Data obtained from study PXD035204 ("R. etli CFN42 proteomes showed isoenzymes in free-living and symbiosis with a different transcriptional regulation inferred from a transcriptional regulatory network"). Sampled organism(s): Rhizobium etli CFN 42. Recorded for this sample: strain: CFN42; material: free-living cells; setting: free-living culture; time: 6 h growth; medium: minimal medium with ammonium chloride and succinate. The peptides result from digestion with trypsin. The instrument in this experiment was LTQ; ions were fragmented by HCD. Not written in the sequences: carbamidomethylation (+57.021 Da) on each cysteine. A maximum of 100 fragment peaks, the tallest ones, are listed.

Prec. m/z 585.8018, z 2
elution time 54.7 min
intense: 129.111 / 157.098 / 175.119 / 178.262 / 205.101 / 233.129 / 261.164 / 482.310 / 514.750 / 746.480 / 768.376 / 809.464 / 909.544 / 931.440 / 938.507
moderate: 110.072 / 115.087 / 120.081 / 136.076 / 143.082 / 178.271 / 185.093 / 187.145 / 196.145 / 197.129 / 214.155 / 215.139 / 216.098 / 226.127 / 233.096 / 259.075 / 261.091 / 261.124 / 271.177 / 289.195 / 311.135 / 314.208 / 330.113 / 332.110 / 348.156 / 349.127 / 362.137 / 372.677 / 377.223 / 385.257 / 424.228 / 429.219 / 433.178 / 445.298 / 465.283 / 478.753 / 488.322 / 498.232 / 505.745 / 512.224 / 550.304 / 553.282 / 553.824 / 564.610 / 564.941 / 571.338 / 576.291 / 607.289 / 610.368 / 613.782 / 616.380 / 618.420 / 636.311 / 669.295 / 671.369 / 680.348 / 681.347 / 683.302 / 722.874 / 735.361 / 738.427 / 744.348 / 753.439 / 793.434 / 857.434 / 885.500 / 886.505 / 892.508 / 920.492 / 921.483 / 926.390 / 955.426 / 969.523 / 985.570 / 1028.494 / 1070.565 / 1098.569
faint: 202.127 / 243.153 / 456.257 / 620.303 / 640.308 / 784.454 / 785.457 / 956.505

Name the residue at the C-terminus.
It is arginine (R).

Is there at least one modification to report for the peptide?
No modification to report.

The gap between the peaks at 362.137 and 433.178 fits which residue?
For a gap of 71.041, the match is alanine (A), with residue mass 71.037.

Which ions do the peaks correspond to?
| m/z | ion |
|---|---|
| 175.119 | y1 +R |
| 385.257 | y3 +PI |
| 482.310 | y4 +P |
| 610.368 | y5 +Q |
| 738.427 | y6 +Q |
| 809.464 | y7 +A |
| 938.507 | y8 +E |
| 233.096 | b2 +TM |
| 362.137 | b3 +E |
| 433.178 | b4 +A |
| 271.177 | y2-17 |
| 465.283 | y4-17 |
| 920.492 | y8-18 |
| 921.483 | y8-17 |
| 205.101 | a2 |

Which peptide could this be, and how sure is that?
TMEAQQPPIR
How sure: very high
Alternatives: none in contention

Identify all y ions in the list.
y1, y3, y4, y5, y6, y7 and y8.

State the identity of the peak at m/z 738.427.
The peak at m/z 738.427 belongs to y6, i.e. the last 6 residues (QQPPIR), charge 1+.